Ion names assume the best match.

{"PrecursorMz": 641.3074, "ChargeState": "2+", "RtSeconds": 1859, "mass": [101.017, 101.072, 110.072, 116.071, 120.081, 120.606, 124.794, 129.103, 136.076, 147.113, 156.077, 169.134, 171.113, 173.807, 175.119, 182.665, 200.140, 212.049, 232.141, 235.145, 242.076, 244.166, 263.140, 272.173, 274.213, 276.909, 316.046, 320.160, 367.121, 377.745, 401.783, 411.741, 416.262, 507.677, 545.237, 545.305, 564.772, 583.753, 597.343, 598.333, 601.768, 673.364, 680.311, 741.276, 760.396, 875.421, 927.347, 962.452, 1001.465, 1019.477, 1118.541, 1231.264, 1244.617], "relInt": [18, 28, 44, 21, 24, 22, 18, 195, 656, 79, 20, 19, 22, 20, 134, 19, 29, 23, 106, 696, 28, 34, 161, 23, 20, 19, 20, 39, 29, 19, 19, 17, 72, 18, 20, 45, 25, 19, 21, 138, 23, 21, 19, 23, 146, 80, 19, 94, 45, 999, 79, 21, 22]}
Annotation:
175.119	y1 +R
232.141	y2 +G
416.262	y4 +AL
545.305	y5 +E
673.364	y6 +Q
760.396	y7 +S
875.421	y8 +D
962.452	y9 +S
1019.477	y10 +G
1118.541	y11 +V
263.140	b2 +YV
320.160	b3 +G
1001.465	y10-H2O
235.145	a2
171.113	LG internal
101.072	immonium Q
136.076	immonium Y
Proposed peptides:
* YVGSDSQEALGR (99%)
Matched intensity: 75%
From protein: Biotin--protein ligase (HLCS, P50747)
Residues: 167-178
Residues the ladder does not order: A9-L10

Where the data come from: The sample analysed here came from Homo sapiens. Sample details: material: bladder tissue; method: LC-MS/MS, Q Exactive HF. Fragment ions were generated by HCD.